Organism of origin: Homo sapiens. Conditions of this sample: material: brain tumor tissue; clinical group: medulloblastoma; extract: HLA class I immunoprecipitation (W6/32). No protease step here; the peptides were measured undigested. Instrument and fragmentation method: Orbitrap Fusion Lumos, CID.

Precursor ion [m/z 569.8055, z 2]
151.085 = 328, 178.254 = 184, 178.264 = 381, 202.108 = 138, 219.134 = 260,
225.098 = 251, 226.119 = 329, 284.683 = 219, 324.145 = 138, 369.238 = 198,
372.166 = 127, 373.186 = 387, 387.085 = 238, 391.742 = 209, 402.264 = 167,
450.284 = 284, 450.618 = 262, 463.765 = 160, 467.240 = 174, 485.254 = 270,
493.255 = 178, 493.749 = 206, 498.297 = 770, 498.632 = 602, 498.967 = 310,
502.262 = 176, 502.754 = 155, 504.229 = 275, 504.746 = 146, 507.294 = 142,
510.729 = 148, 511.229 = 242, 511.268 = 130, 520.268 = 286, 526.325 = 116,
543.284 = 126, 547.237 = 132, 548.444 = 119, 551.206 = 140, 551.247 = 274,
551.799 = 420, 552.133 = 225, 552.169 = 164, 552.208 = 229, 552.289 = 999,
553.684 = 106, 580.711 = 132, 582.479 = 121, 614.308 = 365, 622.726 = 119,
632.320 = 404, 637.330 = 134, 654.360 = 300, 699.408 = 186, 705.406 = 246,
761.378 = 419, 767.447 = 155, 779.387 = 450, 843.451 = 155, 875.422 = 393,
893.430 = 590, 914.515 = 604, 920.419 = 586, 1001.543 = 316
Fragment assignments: 507.294 y4; 654.360 y5 +F; 767.447 y6 +I; 914.515 y7 +F; 1001.543 y8 +S; 225.098 b2 +HS; 372.166 b3 +F; 485.254 b4 +I; 632.320 b5 +F; 779.387 b6 +F; 893.430 b7 +N; 511.268 b8(2+) +K; 637.330 y5-NH3; 467.240 b4-H2O; 614.308 b5-H2O; 761.378 b6-H2O; 875.422 b7-H2O; 502.262 b8-H2O(2+); 502.754 b8-NH3(2+)
Best candidate: HSFIFFNKV (prob. 99%)
PTMs: none; Mass error: -0.6 ppm; Intensity explained: 32%; Backbone bonds with an ion: 8 of 8; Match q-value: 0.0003; From protein: Serine/threonine-protein phosphatase 4 regulatory subunit 3A (PPP4R3A, Q6IN85); Position in protein: 290-298; Observed mass: 1137.596 Da; Stretches of unproven order: none